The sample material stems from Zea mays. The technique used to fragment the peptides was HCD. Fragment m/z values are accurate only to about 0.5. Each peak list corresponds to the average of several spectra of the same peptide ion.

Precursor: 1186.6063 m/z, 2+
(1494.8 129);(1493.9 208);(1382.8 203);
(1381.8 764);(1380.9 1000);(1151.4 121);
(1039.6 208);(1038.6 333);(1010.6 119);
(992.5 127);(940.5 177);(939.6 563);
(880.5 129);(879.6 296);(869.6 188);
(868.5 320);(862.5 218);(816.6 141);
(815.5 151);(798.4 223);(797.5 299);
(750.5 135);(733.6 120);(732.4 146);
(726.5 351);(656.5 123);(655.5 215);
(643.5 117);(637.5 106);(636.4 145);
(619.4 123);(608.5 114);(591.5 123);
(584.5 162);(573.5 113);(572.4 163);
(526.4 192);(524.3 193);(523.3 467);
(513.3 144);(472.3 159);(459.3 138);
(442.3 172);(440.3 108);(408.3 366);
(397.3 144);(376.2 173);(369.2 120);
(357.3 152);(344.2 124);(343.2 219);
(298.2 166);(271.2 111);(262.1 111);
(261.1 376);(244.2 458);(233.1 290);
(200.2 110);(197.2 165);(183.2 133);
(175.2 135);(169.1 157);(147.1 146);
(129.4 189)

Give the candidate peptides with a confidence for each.
M(ox)LFDLNELPAEVEEAAAAVVPK (prob. 99%)

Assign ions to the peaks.
147.1 -> y1 | 233.1 -> a2 | 244.2 -> y2 | 261.1 -> b2 | 343.2 -> y3 | 408.3 -> b3 | 442.3 -> y4 | 513.3 -> y5 | 523.3 -> b4 | 524.3 -> b4 13C | 584.5 -> y6 | 608.5 -> a5 | 636.4 -> b5 | 655.5 -> y7 | 726.5 -> y8 | 732.4 -> b6-H2O | 750.5 -> b6 | 862.5 -> b7-NH3 | 879.6 -> b7 | 880.5 -> b7 13C | 992.5 -> b8 | 1380.9 -> y14 | 1381.8 -> y14 13C | 1493.9 -> y15 | 1494.8 -> y15 13C

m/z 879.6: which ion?
What appears at m/z 879.6 is b7, namely the first 7 residues (MLFDLNE), charge 1+.

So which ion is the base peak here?
m/z 1380.9 is assigned as y14, that is, the last 14 residues (PAEVEEAAAAVVPK), charge 1+.

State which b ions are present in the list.
b2, b3, b4, b5, b6, b7 and b8.

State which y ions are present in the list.
y1, y2, y3, y4, y5, y6, y7, y8, y14 and y15.